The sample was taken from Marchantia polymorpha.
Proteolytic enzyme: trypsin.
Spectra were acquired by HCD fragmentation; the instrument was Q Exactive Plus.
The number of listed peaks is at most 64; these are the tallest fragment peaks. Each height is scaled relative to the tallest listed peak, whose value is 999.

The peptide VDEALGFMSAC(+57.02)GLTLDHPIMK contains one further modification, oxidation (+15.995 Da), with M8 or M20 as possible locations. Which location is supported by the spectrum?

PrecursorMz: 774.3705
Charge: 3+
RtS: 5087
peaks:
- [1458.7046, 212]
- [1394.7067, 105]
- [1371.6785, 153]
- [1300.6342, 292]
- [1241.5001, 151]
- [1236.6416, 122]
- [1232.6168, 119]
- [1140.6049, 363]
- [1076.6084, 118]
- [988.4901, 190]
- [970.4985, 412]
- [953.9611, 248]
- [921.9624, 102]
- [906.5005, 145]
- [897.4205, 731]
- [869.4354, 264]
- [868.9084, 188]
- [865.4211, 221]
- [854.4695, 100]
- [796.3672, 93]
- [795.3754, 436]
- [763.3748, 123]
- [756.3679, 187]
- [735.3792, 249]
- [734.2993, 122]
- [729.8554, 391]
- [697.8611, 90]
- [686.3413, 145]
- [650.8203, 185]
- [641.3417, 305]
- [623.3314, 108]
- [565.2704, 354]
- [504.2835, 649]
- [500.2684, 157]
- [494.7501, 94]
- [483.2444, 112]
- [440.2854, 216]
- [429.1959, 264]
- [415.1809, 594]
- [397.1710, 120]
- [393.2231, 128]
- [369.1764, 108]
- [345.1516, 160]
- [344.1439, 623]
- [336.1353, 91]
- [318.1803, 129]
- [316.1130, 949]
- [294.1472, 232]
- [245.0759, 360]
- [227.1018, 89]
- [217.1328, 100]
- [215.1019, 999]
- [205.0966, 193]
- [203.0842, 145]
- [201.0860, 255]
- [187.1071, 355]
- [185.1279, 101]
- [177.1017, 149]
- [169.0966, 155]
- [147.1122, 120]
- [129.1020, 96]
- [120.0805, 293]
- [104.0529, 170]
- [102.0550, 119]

The site turns out to be M20: VDEALGFMSAC(+57.02)GLTLDHPIM(+15.99)K. The ion evidence from y4 at 504.2835, y13++ at 729.8554 and y8 at 970.4985 matches a modified M20 and not a modification on M8.

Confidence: firm
Interpreted peaks: 102.0550 (imm. E), 104.0529 (imm. M), 120.0805 (imm. F), 129.1020 (y1-H2O), 147.1122 (y1), 177.1017 (internal-GF-CO), 185.1279 (internal-AL), 187.1071 (a2), 201.0860 (internal-EA), 205.0966 (internal-GF), 215.1019 (b2), 245.0759 (internal-DE), 294.1472 (y2), 316.1130 (internal-DEA), 318.1803 (internal-LGF), 336.1353 (internal-GFM), 344.1439 (b3), 397.1710 (b4-H2O), 415.1809 (b4), 429.1959 (internal-DEAL), 440.2854 (y4-CH4SO), 504.2835 (y4), 641.3417 (y5), 650.8203 (y11++), 686.3413 (y12++), 697.8611 (y13-CH4SO++), 729.8554 (y13++), 756.3679 (y6), 763.3748 (y14-CH4SO++), 795.3754 (y14++), 865.4211 (y16-CH4SO++), 868.9084 (y15++), 897.4205 (y16++), 906.5005 (y8-CH4SO), 921.9624 (y17-CH4SO++), 953.9611 (y17++), 970.4985 (y8), 1076.6084 (y10-CH4SO), 1140.6049 (y10), 1236.6416 (y11-CH4SO), 1300.6342 (y11), 1371.6785 (y12), 1394.7067 (y13-CH4SO), 1458.7046 (y13)